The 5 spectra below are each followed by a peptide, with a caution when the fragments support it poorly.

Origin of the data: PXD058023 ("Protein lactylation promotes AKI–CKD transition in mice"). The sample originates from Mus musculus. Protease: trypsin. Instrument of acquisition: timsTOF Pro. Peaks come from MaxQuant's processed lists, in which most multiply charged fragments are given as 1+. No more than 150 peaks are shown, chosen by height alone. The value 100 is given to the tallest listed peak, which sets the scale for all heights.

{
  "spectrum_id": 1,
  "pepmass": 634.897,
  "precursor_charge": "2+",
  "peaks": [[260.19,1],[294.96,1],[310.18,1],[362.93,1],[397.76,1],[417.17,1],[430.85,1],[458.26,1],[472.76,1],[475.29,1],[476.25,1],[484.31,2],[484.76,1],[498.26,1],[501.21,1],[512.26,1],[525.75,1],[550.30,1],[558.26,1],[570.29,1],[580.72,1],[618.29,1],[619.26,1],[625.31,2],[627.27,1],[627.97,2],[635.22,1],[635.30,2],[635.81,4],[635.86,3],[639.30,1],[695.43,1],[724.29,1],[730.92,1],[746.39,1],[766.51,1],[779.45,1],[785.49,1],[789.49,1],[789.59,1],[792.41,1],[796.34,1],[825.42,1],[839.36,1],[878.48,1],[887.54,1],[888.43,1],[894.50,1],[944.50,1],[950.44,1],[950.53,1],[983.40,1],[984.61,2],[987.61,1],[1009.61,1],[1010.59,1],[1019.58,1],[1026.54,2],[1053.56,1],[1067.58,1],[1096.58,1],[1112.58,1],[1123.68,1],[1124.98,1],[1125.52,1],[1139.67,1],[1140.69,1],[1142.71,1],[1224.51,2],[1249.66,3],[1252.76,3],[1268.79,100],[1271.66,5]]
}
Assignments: 887.54 [y7] | 984.61 [y8 +P] | 1140.69 [y10 +GV] | 1123.68 [y10-NH3] | 1268.79 [p]
Assignment: KGVPVKVTNIK(hib)
Conf.: doubtful, 30%
Next best: KGVPVK(hib)VTNIK (doubtful, 5%); anything else (leaning, 65%)
These differ only in where the modification sits.

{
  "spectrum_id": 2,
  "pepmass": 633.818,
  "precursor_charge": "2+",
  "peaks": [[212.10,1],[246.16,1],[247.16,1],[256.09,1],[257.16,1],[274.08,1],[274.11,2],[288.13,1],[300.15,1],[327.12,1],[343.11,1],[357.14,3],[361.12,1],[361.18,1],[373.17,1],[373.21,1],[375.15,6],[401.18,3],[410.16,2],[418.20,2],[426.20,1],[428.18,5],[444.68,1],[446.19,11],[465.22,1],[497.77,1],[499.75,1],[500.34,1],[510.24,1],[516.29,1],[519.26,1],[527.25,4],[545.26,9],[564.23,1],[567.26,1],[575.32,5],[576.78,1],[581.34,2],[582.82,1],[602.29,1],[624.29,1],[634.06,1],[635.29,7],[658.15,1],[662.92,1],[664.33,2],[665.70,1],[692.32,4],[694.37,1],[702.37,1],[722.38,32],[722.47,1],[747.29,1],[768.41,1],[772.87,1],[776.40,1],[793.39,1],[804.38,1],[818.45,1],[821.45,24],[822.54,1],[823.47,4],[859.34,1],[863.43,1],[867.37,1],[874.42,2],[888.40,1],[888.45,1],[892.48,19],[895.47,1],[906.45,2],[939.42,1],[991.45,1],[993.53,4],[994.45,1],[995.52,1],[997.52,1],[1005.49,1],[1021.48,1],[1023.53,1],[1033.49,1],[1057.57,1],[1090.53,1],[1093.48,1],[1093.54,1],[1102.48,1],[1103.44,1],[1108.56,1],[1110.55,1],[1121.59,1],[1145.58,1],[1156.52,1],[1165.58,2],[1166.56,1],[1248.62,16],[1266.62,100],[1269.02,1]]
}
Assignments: 246.16 [y2 +AR] | 361.18 [y3 +D] | 575.32 [y4 +K(hib)] | 722.38 [y5 +F] | 821.45 [y6 +V] | 892.48 [y7 +A] | 993.53 [y8 +T] | 1108.56 [y9 +D] | 1165.58 [y10 +G] | 274.11 [b3 +TGD] | 375.15 [b4 +T] | 446.19 [b5 +A] | 545.26 [b6 +V] | 692.32 [b7 +F] | 906.45 [b8 +K(hib)] | 1021.48 [b9 +D] | 256.09 [b3-H2O] | 357.14 [b4-H2O] | 428.18 [b5-H2O] | 527.25 [b6-H2O] | 888.45 [b8-H2O] | 664.33 [a7] | 1266.62 [p]
Assignment: TGDTAVFK(hib)DAR
Conf.: fairly confident, 90%
Formula: C54H87N15O20 | Protein match: Malonate--CoA ligase ACSF3, mitochondrial (Acsf3, Q3URE1)

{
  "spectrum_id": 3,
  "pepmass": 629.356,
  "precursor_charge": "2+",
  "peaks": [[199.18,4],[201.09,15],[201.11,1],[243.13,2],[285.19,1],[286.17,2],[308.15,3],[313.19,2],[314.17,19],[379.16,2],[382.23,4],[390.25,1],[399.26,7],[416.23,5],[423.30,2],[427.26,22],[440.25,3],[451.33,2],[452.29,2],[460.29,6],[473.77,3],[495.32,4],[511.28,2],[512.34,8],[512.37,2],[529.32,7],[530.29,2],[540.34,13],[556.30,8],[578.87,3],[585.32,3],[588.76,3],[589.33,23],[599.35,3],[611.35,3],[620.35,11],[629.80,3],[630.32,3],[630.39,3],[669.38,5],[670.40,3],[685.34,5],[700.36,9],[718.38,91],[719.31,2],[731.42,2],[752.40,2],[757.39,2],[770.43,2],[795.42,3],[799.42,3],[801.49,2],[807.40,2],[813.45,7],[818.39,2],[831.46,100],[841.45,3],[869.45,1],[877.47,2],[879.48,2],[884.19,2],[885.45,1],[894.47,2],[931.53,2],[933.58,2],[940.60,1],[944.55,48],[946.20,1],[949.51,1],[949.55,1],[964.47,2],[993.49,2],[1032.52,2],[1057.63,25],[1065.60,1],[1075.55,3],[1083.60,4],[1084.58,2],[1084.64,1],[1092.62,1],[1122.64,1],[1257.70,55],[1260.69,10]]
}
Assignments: 460.29 [y3 +AK(hib)R] | 589.33 [y4 +E] | 718.38 [y5 +E] | 831.46 [y6 +L] | 416.23 [y6++] | 944.55 [y7 +L] | 1057.63 [y8 +L] | 529.32 [y8++] | 201.09 [b2 +AE] | 314.17 [b3 +L] | 427.26 [b4 +L] | 540.34 [b5 +L] | 669.38 [b6 +E] | 869.45 [b8 +EA] | 1083.60 [b9 +K(hib)] | 700.36 [y5-H2O] | 813.45 [y6-H2O] | 585.32 [y9-NH3++] | 1065.60 [b9-H2O] | 286.17 [a3] | 399.26 [a4] | 512.34 [a5] | 620.35 [p-H2O++] | 1257.70 [p] | 243.13 [int(EL)]
Assignment: AELLLEEAK(hib)R
Conf.: fairly confident, 90%
Formula: C55H96N14O19 | Protein match: Laminin subunit beta-1 (Lamb1, P02469)

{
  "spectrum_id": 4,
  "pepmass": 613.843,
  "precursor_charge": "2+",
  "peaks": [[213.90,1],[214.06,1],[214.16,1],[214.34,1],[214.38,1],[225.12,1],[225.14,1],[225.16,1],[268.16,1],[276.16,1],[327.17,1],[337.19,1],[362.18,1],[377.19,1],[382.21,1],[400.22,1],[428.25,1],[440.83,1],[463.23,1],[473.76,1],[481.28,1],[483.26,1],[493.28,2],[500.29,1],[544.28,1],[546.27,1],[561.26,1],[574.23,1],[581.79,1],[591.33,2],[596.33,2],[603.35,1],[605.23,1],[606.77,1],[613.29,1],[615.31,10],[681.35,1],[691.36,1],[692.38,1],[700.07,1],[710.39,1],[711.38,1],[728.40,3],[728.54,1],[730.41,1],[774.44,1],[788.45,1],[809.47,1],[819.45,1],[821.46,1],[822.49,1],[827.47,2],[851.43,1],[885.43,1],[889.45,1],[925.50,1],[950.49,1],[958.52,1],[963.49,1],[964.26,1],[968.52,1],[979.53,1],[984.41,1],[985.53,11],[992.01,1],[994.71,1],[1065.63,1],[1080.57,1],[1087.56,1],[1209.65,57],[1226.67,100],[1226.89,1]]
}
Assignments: 591.33 [y4] | 728.40 [y5 +H] | 827.47 [y6 +V] | 985.53 [y8 +SA] | 493.28 [y8++] | 400.22 [b4] | 979.53 [b8] | 1080.57 [b9 +T] | 710.39 [y5-H2O] | 711.38 [y5-NH3] | 809.47 [y6-H2O] | 968.52 [y8-NH3] | 225.12 [b2-NH3] | 382.21 [b4-H2O] | 481.28 [b5-H2O] | 214.16 [a2] | 1226.67 [p]
Assignment: QISAVHK(hib)ETK
Conf.: doubtful, 35%
Next best: anything else (leaning, 65%)

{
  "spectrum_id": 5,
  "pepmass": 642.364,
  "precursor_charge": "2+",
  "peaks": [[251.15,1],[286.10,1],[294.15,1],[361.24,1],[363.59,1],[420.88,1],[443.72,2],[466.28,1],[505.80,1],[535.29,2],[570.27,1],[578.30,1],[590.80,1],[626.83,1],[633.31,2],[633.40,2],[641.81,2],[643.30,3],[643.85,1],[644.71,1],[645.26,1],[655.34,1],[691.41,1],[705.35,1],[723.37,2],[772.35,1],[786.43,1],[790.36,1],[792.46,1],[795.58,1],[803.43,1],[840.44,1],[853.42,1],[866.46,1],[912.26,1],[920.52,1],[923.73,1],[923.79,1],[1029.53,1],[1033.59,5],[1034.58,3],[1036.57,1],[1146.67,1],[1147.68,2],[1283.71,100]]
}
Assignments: 361.24 [y2 +K(hib)K] | 920.52 [y7] | 1033.59 [y8 +L] | 1146.67 [y9 +I] | 251.15 [b2 +HI] | 723.37 [b6] | 705.35 [b6-H2O]
Assignment: HILETESLK(hib)K
Conf.: doubtful, 30%
Next best: HILETESLKK(hib) (doubtful, 10%); anything else (tentative, 60%)
These differ only in where the modification sits.